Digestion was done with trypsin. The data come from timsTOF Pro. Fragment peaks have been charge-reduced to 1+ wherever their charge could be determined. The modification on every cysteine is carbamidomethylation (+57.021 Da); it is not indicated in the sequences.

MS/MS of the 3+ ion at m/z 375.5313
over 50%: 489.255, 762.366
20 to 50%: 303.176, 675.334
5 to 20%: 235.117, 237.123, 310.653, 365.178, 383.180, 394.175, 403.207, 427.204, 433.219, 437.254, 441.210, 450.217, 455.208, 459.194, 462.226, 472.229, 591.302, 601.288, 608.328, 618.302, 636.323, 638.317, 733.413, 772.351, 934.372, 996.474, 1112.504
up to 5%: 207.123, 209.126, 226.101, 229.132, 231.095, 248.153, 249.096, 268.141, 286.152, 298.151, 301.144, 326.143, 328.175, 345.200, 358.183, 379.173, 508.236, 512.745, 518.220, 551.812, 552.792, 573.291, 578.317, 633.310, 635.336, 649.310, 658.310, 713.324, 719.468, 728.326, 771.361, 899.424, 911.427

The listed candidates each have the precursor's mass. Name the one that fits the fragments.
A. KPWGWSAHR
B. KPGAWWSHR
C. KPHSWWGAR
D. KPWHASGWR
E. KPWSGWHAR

KPHSWWGAR, choice C. Matched ions (b and y): 4 for A, 4 for B, 8 for C, 3 for D and 3 for E.

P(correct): 0.99
Fragment annotation:
- internal PH-CO, 207.123
- b2-NH3, 209.126
- y2-NH3, 229.132
- internal PH, 235.117
- y3-NH3, 286.152
- y3, 303.176
- b3-H2O, 345.200
- b4-NH3, 433.219
- y7-H2O++, 441.210
- y7++, 450.217
- y4-NH3, 472.229
- y4, 489.255
- a5, 608.328
- b5, 636.323
- y5-NH3, 658.310
- y5, 675.334
- y6, 762.366
- y7, 899.424
- y8, 996.474